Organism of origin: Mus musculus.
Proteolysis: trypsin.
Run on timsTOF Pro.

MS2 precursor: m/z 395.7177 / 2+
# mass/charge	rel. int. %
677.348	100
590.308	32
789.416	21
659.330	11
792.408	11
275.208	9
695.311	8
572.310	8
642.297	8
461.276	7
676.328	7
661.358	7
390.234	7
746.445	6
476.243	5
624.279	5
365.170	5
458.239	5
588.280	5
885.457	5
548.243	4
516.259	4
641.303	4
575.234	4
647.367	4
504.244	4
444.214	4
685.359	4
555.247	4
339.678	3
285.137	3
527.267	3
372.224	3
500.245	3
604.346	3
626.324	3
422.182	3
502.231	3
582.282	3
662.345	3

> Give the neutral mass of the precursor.
789.421 Da, found by subtracting 1.00728 from the m/z and multiplying the difference by 2.

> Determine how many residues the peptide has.
It has 7 residues.

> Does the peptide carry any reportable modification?
No.

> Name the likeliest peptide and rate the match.
1. LSEADKK: confident

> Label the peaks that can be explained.
275.208 y(2); 372.224 y(3)-H2O; 390.234 y(3); 461.276 y(4); 572.310 y(5)-H2O; 590.308 y(5); 626.324 b(6)-H2O; 659.330 y(6)-H2O; 677.348 y(6)

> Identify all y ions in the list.
y2, y3, y4, y5 and y6.

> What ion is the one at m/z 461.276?
Peak at m/z 461.276, assigned y(4): the last 4 residues (ADKK), charge 1+.